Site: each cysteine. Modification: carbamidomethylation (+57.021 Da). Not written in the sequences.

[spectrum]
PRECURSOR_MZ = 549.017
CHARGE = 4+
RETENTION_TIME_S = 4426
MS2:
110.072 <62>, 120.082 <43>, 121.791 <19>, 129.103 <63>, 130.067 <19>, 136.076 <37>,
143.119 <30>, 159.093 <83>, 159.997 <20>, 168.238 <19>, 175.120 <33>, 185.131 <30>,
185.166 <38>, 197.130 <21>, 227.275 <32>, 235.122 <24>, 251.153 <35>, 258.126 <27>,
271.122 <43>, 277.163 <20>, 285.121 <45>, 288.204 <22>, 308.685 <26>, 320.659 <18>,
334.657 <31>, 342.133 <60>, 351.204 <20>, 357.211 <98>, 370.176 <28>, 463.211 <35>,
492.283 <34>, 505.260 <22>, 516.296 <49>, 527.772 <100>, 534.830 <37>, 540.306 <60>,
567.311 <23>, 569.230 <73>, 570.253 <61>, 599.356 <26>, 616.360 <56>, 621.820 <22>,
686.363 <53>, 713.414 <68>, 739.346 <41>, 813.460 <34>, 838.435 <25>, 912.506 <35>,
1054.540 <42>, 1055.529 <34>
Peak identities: {"351.204": "y3", "616.360": "y5", "308.685": "y5^2+", "713.414": "y6", "357.211": "y6^2+", "1054.540": "y9", "527.772": "y9^2+", "569.230": "b4", "285.121": "b4^2+", "334.657": "b5^2+", "739.346": "b6", "370.176": "b6^2+", "463.211": "b7^2+", "570.253": "b9^2+", "129.103": "y1-18", "235.122": "internal PH", "258.126": "internal AW", "342.133": "internal DPE", "567.311": "internal PHKGF", "110.072": "H immonium", "120.082": "F immonium", "159.093": "W immonium"}
Sequences that fit:
1) HM(ox)FHVAWVDPEDPHKGFK - 0.90
Theoretical neutral mass: 2192.0262 Da
Intensity explained: 56%
Bonds covered: 8 of 17
Species: Homo sapiens
Precursor neutral mass: 2192.039 Da

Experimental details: Source species: Homo sapiens. The peptides come from proteins digested with trypsin. Precursors were fragmented using HCD; instrument: Q Exactive.